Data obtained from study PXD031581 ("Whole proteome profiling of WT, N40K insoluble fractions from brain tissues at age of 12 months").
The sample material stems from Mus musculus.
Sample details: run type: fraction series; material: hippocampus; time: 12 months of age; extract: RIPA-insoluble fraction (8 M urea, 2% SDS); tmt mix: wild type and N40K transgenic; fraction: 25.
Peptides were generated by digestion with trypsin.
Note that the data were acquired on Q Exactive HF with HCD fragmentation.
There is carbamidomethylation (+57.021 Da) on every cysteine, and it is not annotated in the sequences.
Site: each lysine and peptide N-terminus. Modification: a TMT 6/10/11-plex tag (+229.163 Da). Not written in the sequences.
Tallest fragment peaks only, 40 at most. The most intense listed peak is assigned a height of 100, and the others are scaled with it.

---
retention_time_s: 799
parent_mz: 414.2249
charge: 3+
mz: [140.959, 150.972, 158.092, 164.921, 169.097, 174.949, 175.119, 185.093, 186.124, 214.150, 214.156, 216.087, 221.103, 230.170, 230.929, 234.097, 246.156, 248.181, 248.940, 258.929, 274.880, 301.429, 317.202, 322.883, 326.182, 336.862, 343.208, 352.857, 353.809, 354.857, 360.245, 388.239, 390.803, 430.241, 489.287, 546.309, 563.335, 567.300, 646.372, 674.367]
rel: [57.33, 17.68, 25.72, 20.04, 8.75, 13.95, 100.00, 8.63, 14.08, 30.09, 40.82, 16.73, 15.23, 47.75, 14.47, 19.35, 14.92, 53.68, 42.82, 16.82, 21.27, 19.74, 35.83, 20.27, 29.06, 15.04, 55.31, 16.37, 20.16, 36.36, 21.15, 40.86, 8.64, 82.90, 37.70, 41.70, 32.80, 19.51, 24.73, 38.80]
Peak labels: y1 at 175.119, y4 at 430.241, y3 at 343.208, cleaved tag at 230.170, b4 at 546.309, b2 at 388.239, b5 at 674.367, b3 at 489.287, b1 at 317.202, y3-NH3 at 326.182, y1-NH3 at 158.092, a5 at 646.372, a2 at 360.245, y5 at 567.300, y2 at 246.156, internal PA at 169.097, internal SP at 185.093
Peptide call: SATGQHSPAR (0.99)
Modified residues: only the fixed ones | Chemical formula: C48[13C]4H86N17[15N]O17 | Theoretical neutral mass: 1239.6523 Da | Error: +0.5 ppm | Matched intensity: 53% | Bonds covered: 9 of 9 | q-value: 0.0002 | Protein: Coiled-coil domain-containing protein 92 (Ccdc92, Q8VDN4) | Residues: 255-264 | Protein's organism: Mus musculus | Residues whose order the peaks leave open: none